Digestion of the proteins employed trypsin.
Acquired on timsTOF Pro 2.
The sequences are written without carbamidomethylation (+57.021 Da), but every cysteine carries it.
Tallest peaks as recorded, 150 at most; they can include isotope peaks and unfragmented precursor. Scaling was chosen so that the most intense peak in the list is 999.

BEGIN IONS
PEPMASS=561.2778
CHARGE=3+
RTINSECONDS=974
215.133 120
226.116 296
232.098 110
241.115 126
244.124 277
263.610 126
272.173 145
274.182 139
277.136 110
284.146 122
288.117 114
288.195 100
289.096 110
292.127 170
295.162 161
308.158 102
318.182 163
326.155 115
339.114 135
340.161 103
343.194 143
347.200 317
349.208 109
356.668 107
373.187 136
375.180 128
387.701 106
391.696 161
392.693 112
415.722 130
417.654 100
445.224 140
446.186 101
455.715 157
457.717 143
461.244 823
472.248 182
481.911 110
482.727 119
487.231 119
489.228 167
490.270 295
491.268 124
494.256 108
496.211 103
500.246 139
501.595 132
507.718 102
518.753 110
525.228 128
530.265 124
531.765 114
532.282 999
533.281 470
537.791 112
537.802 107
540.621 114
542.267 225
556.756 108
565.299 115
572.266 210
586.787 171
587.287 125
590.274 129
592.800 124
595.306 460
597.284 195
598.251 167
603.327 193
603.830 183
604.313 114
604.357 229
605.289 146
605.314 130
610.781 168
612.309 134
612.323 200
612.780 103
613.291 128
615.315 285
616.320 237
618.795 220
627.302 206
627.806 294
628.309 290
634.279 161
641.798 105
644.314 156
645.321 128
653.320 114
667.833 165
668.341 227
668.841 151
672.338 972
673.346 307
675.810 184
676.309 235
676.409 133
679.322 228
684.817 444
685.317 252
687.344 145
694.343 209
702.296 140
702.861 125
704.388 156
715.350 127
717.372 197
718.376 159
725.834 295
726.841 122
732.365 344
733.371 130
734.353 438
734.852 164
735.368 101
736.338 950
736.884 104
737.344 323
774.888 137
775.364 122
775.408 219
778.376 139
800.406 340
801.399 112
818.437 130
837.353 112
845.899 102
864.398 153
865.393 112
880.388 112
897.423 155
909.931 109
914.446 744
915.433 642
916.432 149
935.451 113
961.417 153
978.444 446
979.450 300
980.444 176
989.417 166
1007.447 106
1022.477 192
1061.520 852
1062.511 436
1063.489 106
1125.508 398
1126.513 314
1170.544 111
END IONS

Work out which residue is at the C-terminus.
That is arginine (R).

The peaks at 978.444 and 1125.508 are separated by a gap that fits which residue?
For a gap of 147.064, the match is phenylalanine (F), with residue mass 147.068.

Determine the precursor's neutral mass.
1680.812 Da [(m/z − 1.00728) × 3].

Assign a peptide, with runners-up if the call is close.
TLVDKFNQGM(+15.99)ANTAR - secure, 99%

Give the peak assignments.
340.161 is y6 2+; 343.194 is internal VDK; 347.200 is y3; 461.244 is y4; 532.282 is y5; 533.281 is y5 13C; 595.306 is y11-CH4SO 2+; 615.315 is y6-CH4SO; 616.320 is y6-CH4SO 13C; 618.795 is y11-NH3 2+; 627.302 is y11 2+; 627.806 is y11 2+ 13C; 628.309 is y11 2+ 13C2; 672.338 is y7-CH4SO; 673.346 is y7-CH4SO 13C; 675.810 is y12-H2O 2+; 676.309 is y12-NH3 2+; 679.322 is y6; 684.817 is y12 2+; 685.317 is y12 2+ 13C; 704.388 is b6; 725.834 is y13-NH3 2+; 734.353 is y13 2+; 734.852 is y13 2+ 13C; 736.338 is y7; 737.344 is y7 13C; 801.399 is b7-NH3; 818.437 is b7; 864.398 is y8; 914.446 is y9-CH4SO; 961.417 is y9-NH3; 978.444 is y9; 979.450 is y9 13C; 980.444 is y9 13C2; 1125.508 is y10; 1126.513 is y10 13C

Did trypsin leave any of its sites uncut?
Missed cleavage count: 1; located after K5.